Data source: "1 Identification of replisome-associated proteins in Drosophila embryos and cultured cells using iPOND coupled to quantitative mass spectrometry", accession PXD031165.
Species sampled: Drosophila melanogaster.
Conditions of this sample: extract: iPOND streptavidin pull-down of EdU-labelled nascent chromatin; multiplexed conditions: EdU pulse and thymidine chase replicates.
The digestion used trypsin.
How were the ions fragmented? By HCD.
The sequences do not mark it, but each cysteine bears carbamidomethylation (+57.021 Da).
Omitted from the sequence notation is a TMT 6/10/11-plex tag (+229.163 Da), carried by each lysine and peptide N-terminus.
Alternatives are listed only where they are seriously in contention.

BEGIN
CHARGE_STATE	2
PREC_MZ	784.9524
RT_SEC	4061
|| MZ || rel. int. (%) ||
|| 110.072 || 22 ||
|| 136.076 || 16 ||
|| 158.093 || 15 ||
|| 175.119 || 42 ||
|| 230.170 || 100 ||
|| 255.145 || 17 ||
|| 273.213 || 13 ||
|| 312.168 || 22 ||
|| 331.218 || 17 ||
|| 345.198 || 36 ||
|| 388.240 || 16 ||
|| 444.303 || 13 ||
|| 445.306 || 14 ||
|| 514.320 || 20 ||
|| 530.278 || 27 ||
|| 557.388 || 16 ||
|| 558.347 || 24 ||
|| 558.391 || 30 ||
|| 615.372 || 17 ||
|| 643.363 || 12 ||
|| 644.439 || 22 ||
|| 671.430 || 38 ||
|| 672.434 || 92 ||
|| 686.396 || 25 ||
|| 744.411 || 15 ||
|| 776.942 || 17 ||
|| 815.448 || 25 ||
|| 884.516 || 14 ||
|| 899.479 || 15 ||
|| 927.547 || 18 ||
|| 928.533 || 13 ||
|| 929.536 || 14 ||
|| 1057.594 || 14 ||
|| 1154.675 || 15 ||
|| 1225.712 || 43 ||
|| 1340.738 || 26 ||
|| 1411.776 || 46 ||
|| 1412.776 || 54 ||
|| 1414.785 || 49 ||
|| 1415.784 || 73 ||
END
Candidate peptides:
* DANLTALQAIGPR (confidence 99%)
PTMs: only the fixed ones
Chemical formula: C65[13C]4H118N19[15N]O21
Calculated mass: 1567.8885 Da
Matched intensity: 33%
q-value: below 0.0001
From protein: Transcription initiation factor TFIID subunit 4 (Taf4, P47825)
Protein positions: 843-855
Species: Drosophila melanogaster
Observed mass: 1567.890 Da
Stretches of unproven order: A2-N3, Q8-P12
Identified fragments:
- y1, 175.119
- b1, 345.198
- b3, 530.278
- b4, 643.363
- b5, 744.411
- b6, 815.448
- b7, 928.533
- y1-NH3, 158.093
- y2-NH3, 255.145
- y3-NH3, 312.168
- a2, 388.240
- a4, 615.372
- intact tag, 230.170
- b7 isotope, 929.536